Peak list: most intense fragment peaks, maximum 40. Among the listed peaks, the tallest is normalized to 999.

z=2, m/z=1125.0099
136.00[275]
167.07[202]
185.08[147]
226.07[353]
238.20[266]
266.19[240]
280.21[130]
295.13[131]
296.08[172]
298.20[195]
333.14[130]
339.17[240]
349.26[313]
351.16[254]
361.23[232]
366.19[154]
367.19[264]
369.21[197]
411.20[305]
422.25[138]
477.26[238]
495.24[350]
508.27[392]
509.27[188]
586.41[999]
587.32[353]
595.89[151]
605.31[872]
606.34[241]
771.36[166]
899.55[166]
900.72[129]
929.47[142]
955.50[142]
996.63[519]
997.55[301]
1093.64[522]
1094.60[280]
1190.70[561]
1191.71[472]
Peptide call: not identified
Precursor neutral mass: 2248.005 Da

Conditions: The sample comes from Mus musculus. The mass spectrometer was Orbitrap Fusion Lumos. MS2 resolution: low (0.5 m/z tolerance).